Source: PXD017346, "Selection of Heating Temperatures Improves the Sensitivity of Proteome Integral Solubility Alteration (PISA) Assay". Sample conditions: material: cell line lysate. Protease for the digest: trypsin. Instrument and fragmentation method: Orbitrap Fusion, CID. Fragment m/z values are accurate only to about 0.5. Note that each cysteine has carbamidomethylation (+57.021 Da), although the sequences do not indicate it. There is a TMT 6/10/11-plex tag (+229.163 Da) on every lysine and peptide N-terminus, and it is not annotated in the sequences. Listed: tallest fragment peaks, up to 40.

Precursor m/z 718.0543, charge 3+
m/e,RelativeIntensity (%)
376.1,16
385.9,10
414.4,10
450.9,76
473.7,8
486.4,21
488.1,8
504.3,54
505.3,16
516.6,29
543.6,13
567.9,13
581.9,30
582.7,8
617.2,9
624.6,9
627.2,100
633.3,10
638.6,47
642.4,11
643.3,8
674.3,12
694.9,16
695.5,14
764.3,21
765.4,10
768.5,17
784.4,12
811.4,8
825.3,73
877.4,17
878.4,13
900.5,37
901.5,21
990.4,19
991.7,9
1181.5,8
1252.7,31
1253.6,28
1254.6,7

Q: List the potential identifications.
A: YIYDPWNAPEGIQK (prob. 0.99)

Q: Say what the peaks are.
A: 376.1 y1, 450.9 y6++, 486.4 y7++, 488.1 b2-H2O, 504.3 y2, 505.3 y2 iso1, 543.6 y8++, 617.2 y3, 627.2 b8++, 674.3 y4, 768.5 b11++, 784.4 b4, 825.3 b12++, 900.5 y6, 901.5 y6 iso1, 1181.5 b7, 1252.7 b8, 1253.6 b8 iso1